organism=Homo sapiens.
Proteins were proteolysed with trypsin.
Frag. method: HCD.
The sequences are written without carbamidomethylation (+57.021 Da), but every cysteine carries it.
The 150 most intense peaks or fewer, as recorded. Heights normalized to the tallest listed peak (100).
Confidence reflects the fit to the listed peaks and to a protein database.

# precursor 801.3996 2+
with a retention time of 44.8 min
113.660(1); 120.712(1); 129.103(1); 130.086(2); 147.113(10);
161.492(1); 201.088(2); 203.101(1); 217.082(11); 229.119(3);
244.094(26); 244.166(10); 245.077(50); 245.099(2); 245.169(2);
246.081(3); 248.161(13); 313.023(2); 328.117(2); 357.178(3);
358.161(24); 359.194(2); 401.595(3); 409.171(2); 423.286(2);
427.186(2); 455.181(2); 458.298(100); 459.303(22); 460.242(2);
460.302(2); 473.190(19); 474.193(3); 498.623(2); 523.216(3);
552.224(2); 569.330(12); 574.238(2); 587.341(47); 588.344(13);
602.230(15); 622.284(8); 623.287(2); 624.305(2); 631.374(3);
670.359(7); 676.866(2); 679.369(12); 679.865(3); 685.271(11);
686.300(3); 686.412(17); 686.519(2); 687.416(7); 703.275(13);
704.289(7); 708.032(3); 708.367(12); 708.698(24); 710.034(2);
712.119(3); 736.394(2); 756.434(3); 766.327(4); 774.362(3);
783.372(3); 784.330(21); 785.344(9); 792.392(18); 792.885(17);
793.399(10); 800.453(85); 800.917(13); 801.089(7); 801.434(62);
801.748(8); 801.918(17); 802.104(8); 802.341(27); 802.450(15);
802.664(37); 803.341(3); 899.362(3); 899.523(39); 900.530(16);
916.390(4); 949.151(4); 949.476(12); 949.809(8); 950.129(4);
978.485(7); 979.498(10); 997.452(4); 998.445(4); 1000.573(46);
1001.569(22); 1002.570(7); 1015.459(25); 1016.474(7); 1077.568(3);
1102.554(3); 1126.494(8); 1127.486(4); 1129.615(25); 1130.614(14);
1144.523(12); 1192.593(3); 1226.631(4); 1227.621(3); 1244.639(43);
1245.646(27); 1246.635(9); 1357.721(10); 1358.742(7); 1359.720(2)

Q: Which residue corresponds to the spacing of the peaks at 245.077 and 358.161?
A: Peak-to-peak difference 113.084; matches leucine or isoleucine (L/I), residue mass 113.084.

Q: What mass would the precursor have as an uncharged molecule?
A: Evaluating 2 × (m/z − 1.00728) gives 1600.785 Da.

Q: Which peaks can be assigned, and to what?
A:
y1: 147.113
y2: 248.161
y4: 458.298
y5: 587.341
y6: 686.412
y8: 899.523
y9: 1000.573
y10: 1129.615
y11: 1244.639
y12: 1357.721
y12(2+): 679.369
b2: 245.077
b3: 358.161
b4: 473.190
b5: 602.230
b6: 703.275
b8: 916.390
b9: 1015.459
y1-18: 129.103
y1-17: 130.086
y5-18: 569.330
y11-18: 1226.631
y12-18(2+): 670.359
b4-18: 455.181
b6-18: 685.271
b7-18: 784.330
b8-17: 899.362
b9-18: 997.452
b10-18: 1126.494
a2: 217.082
a5: 574.238
prec-18(2+): 792.392
internal-LD: 229.119
b2 M+1: 246.081
y4 M+1: 459.303
y4 M+2: 460.302
b4 M+1: 474.193
y5 M+1: 588.344
y12(2+) M+1: 679.865
y6 M+1: 687.416
y8 M+1: 900.530
y9 M+1: 1001.569
y9 M+2: 1002.570
y10 M+1: 1130.614
y11 M+1: 1245.646

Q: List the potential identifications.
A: DQ[Deamidated]LDETVNVEPLTK (confidence 99%)

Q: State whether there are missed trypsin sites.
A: None.

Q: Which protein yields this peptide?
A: Dynactin subunit 1 (DCTN1, Q14203), residues 709 to 722.

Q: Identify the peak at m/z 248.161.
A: m/z: 248.161 | Ion: y2 | Description: the last 2 residues (TK), charge 1+

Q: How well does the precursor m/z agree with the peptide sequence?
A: Theoretical m/z = 801.3989, thus error = +0.9 ppm.